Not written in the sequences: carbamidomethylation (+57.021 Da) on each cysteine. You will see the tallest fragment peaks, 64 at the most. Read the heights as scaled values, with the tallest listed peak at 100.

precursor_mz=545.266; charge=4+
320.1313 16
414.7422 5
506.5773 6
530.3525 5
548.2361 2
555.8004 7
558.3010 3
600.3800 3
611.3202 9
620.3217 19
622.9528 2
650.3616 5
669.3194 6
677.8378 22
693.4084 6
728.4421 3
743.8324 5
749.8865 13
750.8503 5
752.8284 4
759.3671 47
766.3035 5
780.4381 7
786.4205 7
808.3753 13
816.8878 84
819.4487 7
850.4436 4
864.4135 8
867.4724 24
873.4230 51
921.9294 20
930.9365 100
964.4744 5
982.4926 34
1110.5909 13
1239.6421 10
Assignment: IGFDLDYDEKDSSYNRIK
Estimated probability: 99%
Formula: C96H144N24O34
Intensity explained: 86%
Observed mass: 2177.035 Da
Ion assignments: [(506.5773, "y12+++"), (555.8004, "y9++"), (611.3202, "y10-H2O++"), (620.3217, "y10++"), (669.3194, "y11-NH3++"), (677.8378, "y11++"), (693.4084, "y5"), (750.8503, "y12-NH3++"), (759.3671, "y12++"), (780.4381, "y6"), (808.3753, "y13-NH3++"), (816.8878, "y13++"), (850.4436, "y7-NH3"), (864.4135, "y14-H2O++"), (867.4724, "y7"), (873.4230, "y14++"), (921.9294, "y15-H2O++"), (930.9365, "y15++"), (964.4744, "y8-H2O"), (982.4926, "y8"), (1110.5909, "y9"), (1239.6421, "y10")]

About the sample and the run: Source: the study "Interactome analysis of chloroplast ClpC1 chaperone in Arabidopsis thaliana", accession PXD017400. Derived from Arabidopsis thaliana. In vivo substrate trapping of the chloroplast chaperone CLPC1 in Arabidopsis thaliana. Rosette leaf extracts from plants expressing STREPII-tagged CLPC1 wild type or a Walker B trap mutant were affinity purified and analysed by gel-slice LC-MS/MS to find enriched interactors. Conditions of this sample: material: rosette leaf, StrepTactin affinity eluate. Proteins were proteolysed with trypsin. Data acquired on Q Exactive.